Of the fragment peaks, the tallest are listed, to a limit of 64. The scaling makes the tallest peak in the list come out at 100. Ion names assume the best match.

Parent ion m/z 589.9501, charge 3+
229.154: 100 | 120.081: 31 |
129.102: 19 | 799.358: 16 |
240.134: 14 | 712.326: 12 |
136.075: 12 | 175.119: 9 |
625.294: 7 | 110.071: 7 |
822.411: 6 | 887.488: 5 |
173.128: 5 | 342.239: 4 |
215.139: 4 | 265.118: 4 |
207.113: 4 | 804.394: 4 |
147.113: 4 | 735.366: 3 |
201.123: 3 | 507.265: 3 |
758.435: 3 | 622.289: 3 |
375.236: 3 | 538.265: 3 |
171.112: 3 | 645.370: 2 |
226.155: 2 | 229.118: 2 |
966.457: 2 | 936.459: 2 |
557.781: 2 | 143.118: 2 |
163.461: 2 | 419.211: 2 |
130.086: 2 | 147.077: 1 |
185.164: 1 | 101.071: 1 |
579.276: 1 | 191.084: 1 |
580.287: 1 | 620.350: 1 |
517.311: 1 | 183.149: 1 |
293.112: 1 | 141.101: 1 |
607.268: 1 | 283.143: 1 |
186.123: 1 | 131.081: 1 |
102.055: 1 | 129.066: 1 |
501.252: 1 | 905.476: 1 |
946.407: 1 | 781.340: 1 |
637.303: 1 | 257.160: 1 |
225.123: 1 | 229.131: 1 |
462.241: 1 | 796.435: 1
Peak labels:
* 175.119 = y1
* 375.236 = y3
* 538.265 = y4
* 625.294 = y5
* 712.326 = y6
* 799.358 = y7
* 171.112 = b2
* 507.265 = b5
* 620.350 = b6
* 735.366 = b7
* 822.411 = b8
* 257.160 = y2-NH3
* 781.340 = y7-H2O
* 622.289 = y11-H2O++
* 804.394 = b8-H2O
* 607.268 = b12-NH3++
* 143.118 = a2
* 101.071 = Q immonium
* 110.071 = H immonium
* 120.081 = F immonium
Sequence: LGAHQLDSFSSSM(diox)TVR
Conf.: 0.90
Next best: none close
PTMs: dioxidation on M13 | Calculated mass: 1766.8257 Da | Precursor mass error: +1.5 ppm | Measured neutral mass: 1766.828 Da

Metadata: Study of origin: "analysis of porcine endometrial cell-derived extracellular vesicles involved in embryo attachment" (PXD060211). Organism of origin: Sus scrofa domesticus. Experimental condition: strain: primary endometrial cells; material: extracellular vesicles from cell culture medium; medium: DMEM without fetal bovine serum. Enzyme used for proteolysis: trypsin. Instrument | Q Exactive.